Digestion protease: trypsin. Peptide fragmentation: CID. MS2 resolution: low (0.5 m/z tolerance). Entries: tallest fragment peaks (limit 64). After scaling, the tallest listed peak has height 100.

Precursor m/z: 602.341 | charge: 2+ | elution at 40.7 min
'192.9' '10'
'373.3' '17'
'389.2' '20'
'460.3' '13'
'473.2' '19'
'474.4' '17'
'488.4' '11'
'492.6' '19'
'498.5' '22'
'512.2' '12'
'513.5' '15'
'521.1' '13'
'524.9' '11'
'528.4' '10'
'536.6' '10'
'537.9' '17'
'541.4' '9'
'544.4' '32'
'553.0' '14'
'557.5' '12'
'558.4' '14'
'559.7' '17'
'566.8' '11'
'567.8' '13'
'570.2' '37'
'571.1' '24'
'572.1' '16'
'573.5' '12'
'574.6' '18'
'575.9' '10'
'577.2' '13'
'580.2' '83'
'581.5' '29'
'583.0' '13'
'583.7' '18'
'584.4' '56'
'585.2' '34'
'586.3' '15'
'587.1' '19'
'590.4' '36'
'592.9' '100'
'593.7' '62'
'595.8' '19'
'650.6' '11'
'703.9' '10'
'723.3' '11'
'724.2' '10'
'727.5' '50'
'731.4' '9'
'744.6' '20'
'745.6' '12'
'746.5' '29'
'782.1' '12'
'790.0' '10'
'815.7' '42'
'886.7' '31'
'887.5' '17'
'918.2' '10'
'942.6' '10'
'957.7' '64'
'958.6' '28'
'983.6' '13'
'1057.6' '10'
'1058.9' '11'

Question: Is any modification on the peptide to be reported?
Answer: Yes, this peptide has oxidation on M2.

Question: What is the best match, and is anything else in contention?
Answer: VM(+15.99)AAASIANIVK
Match confidence: 99%

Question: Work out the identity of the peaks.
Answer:
544.4	y5
744.6	y7
815.7	y8
886.7	y9
957.7	y10
553.0	y11++
389.2	b4
460.3	b5
731.4	b8
1057.6	b11
727.5	y7-NH3
592.9	p-H2O++
745.6	y7 iso1
887.5	y9 iso1

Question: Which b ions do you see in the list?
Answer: b4, b5, b8 and b11.